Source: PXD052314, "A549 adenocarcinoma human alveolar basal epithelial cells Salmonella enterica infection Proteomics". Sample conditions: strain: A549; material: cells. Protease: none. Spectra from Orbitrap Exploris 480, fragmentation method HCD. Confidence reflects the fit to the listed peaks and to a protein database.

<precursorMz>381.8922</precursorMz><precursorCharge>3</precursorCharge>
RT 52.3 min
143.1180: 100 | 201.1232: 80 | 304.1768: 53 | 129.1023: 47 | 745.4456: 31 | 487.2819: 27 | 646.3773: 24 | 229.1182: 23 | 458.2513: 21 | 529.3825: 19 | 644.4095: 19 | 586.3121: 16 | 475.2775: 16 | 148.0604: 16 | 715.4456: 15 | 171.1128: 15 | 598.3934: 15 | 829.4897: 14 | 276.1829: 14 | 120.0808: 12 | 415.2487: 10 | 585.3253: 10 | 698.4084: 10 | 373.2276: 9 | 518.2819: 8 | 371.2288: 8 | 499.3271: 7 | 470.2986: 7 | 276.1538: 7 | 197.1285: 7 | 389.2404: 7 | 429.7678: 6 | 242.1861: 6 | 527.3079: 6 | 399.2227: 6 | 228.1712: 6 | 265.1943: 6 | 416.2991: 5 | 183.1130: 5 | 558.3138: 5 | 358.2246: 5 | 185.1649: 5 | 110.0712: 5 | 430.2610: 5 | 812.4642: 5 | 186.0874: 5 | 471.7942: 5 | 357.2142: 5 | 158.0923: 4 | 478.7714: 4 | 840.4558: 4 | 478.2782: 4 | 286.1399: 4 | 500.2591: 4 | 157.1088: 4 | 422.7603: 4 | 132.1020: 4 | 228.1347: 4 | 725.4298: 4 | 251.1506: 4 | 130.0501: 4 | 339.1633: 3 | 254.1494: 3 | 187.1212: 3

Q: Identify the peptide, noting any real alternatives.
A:
#1 GLDIVKELKE [firm, 99%]

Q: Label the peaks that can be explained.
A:
y1-H2O 130.0501
a2 143.1180
y1 148.0604
b2 171.1128
y2 276.1538
b3 286.1399
internal VKE 357.2142
y3-H2O 371.2288
y6++ 373.2276
y3 389.2404
b4 399.2227
y7++ 429.7678
internal IVKE 470.2986
y8-H2O++ 478.2782
y8-NH3++ 478.7714
y8++ 487.2819
internal KELK 499.3271
y4 518.2819
y5 646.3773
y6 745.4456
Probably mixed in: RFPGQLNADLRKL (4+), giving y1 132.1020, b2 304.1768, y3 416.2991, b4 458.2513, y4 529.3825, b5 586.3121, y5 644.4095, y6 715.4456, y7 829.4897